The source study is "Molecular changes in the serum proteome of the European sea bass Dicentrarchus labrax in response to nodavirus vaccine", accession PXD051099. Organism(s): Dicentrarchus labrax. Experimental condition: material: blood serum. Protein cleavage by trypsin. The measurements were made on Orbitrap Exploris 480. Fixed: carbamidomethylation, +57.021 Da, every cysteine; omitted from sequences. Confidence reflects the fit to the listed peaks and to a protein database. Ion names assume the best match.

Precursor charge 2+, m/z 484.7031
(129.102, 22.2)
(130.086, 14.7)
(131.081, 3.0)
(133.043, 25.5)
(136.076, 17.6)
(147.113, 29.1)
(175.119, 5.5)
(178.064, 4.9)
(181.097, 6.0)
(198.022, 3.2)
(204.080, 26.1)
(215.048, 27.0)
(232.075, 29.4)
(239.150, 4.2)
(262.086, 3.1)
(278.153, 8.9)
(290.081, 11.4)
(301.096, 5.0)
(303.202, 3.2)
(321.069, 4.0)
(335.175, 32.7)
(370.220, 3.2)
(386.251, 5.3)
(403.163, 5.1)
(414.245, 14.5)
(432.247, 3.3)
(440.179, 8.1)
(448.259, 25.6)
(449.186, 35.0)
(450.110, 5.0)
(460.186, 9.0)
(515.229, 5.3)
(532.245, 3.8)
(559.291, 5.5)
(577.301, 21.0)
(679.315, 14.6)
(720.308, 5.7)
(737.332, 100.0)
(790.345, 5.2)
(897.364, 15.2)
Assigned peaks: y1 +K (147.113), y2 +M (278.153), y3 +G (335.175), y4 +L (448.259), y5 +E (577.301), y6 +C (737.332), y7 +C (897.364), y7++ (449.186), b2 +AC (232.075), y1-H2O (129.102), y1-NH3 (130.086), y5-H2O (559.291), y6-NH3 (720.308), y7-H2O++ (440.179), a2 (204.080), int(CE-CO) (262.086), int(CE) (290.081), int(CC) (321.069), int(CEL) (403.163), int(CCE) (450.110), int(CELG) (460.186), Imm-C(cam) (133.043)
Putative peptide: ACCELGMK, probability 99%
Calculated monoisotopic mass: 967.3925 Da
Error: -0.9 ppm
Backbone bonds with an ion: 7 of 7
Order not shown by the fragments: none